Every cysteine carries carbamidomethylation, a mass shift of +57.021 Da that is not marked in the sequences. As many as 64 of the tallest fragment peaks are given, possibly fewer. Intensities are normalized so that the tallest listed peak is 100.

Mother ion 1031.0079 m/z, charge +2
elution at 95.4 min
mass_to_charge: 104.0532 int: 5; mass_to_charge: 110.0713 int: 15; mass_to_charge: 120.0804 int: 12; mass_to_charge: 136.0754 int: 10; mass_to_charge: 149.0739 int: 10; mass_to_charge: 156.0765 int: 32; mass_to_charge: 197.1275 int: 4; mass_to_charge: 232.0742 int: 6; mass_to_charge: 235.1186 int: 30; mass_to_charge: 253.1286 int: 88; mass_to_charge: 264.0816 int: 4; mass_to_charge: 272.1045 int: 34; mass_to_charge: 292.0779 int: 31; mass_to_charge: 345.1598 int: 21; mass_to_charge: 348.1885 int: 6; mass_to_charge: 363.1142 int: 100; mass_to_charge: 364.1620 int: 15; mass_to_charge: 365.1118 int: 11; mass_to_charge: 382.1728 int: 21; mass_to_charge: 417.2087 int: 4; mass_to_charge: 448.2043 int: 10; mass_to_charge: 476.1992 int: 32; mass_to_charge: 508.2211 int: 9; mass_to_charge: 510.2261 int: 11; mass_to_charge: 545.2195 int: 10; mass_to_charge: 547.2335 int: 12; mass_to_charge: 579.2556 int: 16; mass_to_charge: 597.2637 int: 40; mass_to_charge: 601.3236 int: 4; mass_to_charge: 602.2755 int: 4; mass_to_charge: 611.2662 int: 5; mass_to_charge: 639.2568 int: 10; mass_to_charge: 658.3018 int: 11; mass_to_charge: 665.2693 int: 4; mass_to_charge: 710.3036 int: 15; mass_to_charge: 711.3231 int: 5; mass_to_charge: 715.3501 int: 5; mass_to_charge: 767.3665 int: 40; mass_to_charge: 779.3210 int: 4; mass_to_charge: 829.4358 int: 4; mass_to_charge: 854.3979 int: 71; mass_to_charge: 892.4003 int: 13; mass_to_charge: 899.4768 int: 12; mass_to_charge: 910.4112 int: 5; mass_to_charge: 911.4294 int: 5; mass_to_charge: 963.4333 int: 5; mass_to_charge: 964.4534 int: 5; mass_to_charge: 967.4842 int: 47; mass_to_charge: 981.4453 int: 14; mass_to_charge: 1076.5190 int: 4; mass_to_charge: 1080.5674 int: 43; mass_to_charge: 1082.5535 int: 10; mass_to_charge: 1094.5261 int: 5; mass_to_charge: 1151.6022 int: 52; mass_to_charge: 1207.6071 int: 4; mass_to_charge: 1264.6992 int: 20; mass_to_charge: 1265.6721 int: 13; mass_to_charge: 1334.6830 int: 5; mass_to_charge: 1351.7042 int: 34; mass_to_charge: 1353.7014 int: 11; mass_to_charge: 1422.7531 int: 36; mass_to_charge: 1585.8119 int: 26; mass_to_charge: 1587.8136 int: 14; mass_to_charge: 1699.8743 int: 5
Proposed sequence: MCALYASLALLSGLSQEPH [99%]
Mods: only the fixed ones
Monoisotopic mass: 2060.0071 Da
Explained intensity: 82%
Cleavages seen: 16 of 18
Neutral mass: 2060.001 Da
Interpreted peaks:
  156.08 y1
  253.13 y2
  382.17 y3
  510.23 y4
  597.26 y5
  767.37 y7
  854.40 y8
  967.48 y9
  1080.57 y10
  1151.60 y11
  1264.70 y12
  1351.70 y13
  1422.75 y14
  1585.81 y15
  292.08 b2
  363.11 b3
  476.20 b4
  639.26 b5
  710.30 b6
  910.41 b8
  981.45 b9
  1094.53 b10
  1207.61 b11
  235.12 y2-18
  364.16 y3-18
  579.26 y5-18
  1334.68 y13-17
  779.32 b7-18
  892.40 b8-18
  963.43 b9-18
  1076.52 b10-18
  264.08 a2
  448.20 a4
  611.27 a5
  232.07 internal CA
  345.16 internal CAL
  348.19 internal ALY
  508.22 internal CALY
  104.05 Imm-M
  110.07 Imm-H
  136.08 Imm-Y

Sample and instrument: The biological material was derived from Homo sapiens. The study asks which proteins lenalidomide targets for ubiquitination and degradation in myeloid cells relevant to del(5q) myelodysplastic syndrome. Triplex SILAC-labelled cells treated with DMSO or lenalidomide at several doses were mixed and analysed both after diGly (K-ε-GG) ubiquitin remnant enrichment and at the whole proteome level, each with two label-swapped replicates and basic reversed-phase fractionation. Recorded for this sample: extract: whole proteome; method: triplex SILAC (light/medium/heavy), basic reversed-phase fractionation, Q Exactive; silac mix: light lenalidomide 1 uM, medium lenalidomide 10 uM, heavy DMSO; fraction: 13. Fragmentation technique: HCD.